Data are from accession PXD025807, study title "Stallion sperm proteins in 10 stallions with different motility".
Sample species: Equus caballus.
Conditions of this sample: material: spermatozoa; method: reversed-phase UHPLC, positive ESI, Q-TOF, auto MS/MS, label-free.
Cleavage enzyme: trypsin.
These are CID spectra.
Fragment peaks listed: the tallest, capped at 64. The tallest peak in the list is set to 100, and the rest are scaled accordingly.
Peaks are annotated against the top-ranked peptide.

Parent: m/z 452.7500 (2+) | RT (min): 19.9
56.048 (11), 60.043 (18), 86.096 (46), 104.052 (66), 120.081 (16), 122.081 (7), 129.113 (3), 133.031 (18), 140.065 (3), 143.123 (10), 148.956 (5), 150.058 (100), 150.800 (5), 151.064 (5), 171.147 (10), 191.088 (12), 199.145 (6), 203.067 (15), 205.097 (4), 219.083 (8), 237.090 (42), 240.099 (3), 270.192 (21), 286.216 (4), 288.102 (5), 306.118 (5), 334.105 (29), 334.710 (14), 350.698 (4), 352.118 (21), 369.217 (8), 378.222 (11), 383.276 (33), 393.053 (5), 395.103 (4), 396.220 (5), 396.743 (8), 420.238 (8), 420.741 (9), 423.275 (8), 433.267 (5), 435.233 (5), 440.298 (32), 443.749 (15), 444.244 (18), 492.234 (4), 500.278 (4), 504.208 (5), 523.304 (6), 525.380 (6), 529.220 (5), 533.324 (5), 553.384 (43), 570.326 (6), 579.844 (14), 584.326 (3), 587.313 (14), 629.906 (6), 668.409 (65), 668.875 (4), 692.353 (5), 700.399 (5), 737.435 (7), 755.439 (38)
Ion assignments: 500.278 is y4, 587.313 is y5, 700.399 is y6, 350.698 is y6²⁺, 205.097 is b2, 443.749 is prec-H2O²⁺, 86.096 is imm(L/I), 120.081 is imm(F), 129.113 is imm(R)
Top candidate: FGISDLPR
Posterior probability: 0.90
Could also be: nothing close
Mods: none
Monoisotopic mass: 903.4814 Da
Explained intensity: 12%
Cleavages seen: 3 of 7
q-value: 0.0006
Protein's organism: Equus caballus
Measured neutral mass: 903.485 Da